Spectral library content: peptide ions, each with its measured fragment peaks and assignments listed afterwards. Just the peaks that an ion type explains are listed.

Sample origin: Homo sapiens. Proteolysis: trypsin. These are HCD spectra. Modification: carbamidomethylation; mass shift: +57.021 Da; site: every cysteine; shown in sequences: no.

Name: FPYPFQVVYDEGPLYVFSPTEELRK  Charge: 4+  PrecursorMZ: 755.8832
(120.081, 3000) "F immonium"
(136.076, 10000) "Y immonium"
(155.082, 493) "internal-GP"
(183.150, 2549) "internal-PL-CO"
(211.146, 2991) "internal-PL"
(217.083, 511) "internal-DE-CO"
(217.135, 493) "a2"
(245.077, 666) "internal-DE"
(245.129, 1305) "b2"
(279.098, 2888) "internal-YD"
(373.189, 2773) "internal-PFQ"
(374.208, 1323) "internal-PLY"
(436.749, 1085) "y7++"
(472.260, 798) "internal-PFQV"
(505.239, 776) "b4"
(526.957, 773) "y13+++"
(545.348, 968) "y4"
(652.315, 1323) "b5"
(684.868, 1346) "y11++"
(685.367, 2137) "y11++ M+1"
(780.372, 5591) "b6"
(789.935, 2413) "y13++"
(818.442, 1168) "y14++"
(872.487, 6401) "y7"
(879.444, 6948) "b7"
(959.522, 4224) "y8"
(978.510, 4551) "b8"
(1106.595, 6787) "y9"
(1205.660, 3586) "y10"
(1368.723, 2451) "y11"
Confidence: almost certain, 98%

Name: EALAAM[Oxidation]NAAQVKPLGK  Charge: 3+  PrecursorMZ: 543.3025
(115.087, 1445) "internal-AA-CO"
(129.103, 8146) "y1-H2O"
(130.087, 2329) "y1-NH3"
(143.082, 1399) "internal-AA"
(147.114, 3091) "y1"
(157.134, 2344) "internal-AL-CO"
(173.093, 5047) "a2"
(183.077, 2681) "b2-H2O"
(185.129, 1899) "internal-AL"
(201.088, 6951) "b2"
(204.135, 2918) "y2"
(219.081, 1576) "internal-AM[Oxidation]"
(268.167, 3106) "internal-PLG"
(296.162, 7005) "b3-H2O"
(333.123, 2470) "internal-AM[Oxidation]N"
(367.201, 2853) "b4-H2O"
(404.163, 2223) "internal-AAM[Oxidation]N"
(414.272, 10000) "y4"
(513.309, 3141) "y10++"
(554.827, 1572) "y11-CH4SO++"
(586.833, 4332) "y11++"
(590.348, 3939) "y12-CH4SO++"
(622.350, 5722) "y12++"
(625.870, 2532) "y13-CH4SO++"
(641.432, 2772) "y6"
(649.347, 2416) "y13-NH3++"
(657.868, 5252) "y13++"
(714.397, 1938) "y14++"
(752.469, 2121) "y7-NH3"
(769.497, 2874) "y7"
(840.536, 6605) "y8"
(911.565, 1431) "y9"
(1025.610, 3156) "y10"
Confidence: almost certain, 99%

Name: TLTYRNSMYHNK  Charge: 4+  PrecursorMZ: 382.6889
(110.071, 2500) "H immonium"
(129.102, 1434) "y1-H2O"
(130.086, 496) "y1-NH3"
(136.076, 2986) "Y immonium"
(147.113, 421) "y1"
(187.144, 10000) "a2"
(199.611, 345) "y3++"
(215.139, 974) "b2"
(243.145, 390) "y2-H2O"
(244.128, 828) "y2-NH3"
(252.109, 1346) "internal-HN"
(261.155, 3223) "y2"
(273.133, 335) "internal-YH-CO"
(301.129, 2200) "internal-YH"
(380.201, 346) "y3-H2O"
(398.214, 1703) "y3"
(415.170, 493) "internal-YHN"
(421.219, 396) "internal-TYR"
(521.247, 419) "internal-YRNS"
(525.251, 581) "y8++"
(535.261, 399) "internal-TYRN"
(544.256, 435) "y4-NH3"
(561.278, 2593) "y4"
(598.267, 521) "y9-NH3++"
(606.783, 813) "y9++"
(607.284, 1041) "y9++ M+1"
(657.304, 765) "y10++"
(692.316, 347) "y5"
Confidence: almost certain, 99%